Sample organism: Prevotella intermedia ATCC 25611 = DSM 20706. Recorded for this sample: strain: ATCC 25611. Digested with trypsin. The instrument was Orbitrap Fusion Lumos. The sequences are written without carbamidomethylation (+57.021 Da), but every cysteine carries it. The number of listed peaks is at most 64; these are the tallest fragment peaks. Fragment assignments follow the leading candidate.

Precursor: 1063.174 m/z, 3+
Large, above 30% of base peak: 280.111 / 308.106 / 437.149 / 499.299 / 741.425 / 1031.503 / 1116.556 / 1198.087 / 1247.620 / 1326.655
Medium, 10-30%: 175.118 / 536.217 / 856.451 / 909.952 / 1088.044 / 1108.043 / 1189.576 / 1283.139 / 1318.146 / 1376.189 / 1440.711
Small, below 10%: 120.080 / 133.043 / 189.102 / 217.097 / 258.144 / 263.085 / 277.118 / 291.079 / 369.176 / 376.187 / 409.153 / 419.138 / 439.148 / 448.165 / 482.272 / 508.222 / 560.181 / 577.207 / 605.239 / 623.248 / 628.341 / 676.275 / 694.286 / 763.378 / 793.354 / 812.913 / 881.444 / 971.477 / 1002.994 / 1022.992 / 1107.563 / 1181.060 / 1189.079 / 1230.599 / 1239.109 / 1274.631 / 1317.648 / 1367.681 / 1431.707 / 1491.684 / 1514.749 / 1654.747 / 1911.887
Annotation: [(437.149, "b3"), (1198.087, "y20++"), (1326.655, "y23++"), (280.111, "a2"), (1116.556, "y19++"), (308.106, "b2"), (1031.503, "y17++"), (1247.620, "y21++"), (741.425, "y6"), (499.299, "y4"), (1283.139, "y22++"), (856.451, "y7"), (1376.189, "y24++"), (1189.576, "y20-NH3++"), (909.952, "y15++"), (1318.146, "y23-NH3++"), (1440.711, "y25++"), (175.118, "y1"), (536.217, "b4"), (1108.043, "y19-NH3++"), (1088.044, "y18++"), (1002.994, "y16++"), (676.275, "b6-H2O"), (1239.109, "y21-NH3++"), (694.286, "b6"), (277.118, "int. FE"), (1022.992, "y17-NH3++"), (881.444, "y14++"), (482.272, "y4-NH3"), (133.043, "a1"), (1274.631, "y22-NH3++"), (1317.648, "y23-H2O++"), (971.477, "y8"), (508.222, "a4"), (763.378, "y12++"), (812.913, "y13++"), (1367.681, "y24-NH3++"), (419.138, "b3-H2O"), (793.354, "b7"), (376.187, "int. FEV"), (1431.707, "y25-H2O++"), (1189.079, "y20-H2O++"), (258.144, "int. VSA"), (628.341, "y5"), (409.153, "a3"), (623.248, "b5"), (605.239, "b5-H2O"), (120.080, "F immonium")]
Candidate: CFEVSAVYGLGWGHVFNHRDDLEPINR
Confidence in the match: 0.99
Modified residues: only the fixed ones | Elemental formula: C143H207N41O41S | Theoretical neutral mass: 3186.5094 Da | Explained intensity: 93% | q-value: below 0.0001 | Neutral mass: 3186.500 Da | Stretches of unproven order: C1-F2, F16-R19, P24-N26